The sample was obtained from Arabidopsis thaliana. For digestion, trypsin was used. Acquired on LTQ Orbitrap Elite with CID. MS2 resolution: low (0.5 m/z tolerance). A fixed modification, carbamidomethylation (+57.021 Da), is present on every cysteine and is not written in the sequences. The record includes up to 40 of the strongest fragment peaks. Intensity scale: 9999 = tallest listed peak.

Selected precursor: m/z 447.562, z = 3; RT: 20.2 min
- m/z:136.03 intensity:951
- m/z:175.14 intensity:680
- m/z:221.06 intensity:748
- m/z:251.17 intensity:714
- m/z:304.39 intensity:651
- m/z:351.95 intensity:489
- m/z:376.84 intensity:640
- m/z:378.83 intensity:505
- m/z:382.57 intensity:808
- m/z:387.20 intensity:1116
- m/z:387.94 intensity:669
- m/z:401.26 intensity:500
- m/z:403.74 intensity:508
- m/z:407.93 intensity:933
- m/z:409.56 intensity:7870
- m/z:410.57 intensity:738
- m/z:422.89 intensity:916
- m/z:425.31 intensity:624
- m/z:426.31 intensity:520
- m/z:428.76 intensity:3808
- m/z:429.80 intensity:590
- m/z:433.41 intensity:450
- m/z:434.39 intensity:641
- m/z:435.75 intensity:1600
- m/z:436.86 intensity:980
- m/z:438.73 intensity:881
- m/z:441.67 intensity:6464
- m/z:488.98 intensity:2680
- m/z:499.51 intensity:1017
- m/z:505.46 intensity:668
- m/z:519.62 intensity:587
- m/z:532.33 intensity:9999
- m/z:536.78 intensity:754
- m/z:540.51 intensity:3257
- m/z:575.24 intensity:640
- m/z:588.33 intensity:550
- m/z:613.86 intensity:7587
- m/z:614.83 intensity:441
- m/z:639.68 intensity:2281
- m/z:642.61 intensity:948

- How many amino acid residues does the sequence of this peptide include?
  The peptide is 12 residues long.

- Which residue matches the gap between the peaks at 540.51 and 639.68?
  The match is valine (V): gap 99.17, residue mass 99.07.

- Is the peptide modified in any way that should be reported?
  Nope.

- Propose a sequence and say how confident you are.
  GGYSSHIVVHER - 99%

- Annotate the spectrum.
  {"304.39": "y2", "351.95": "b7 2+", "428.76": "y11 3+", "434.39": "b5-H2O", "488.98": "y8 2+", "519.62": "b10 2+", "532.33": "y9 2+", "540.51": "y4", "613.86": "y10 2+", "639.68": "y5", "642.61": "y11 2+"}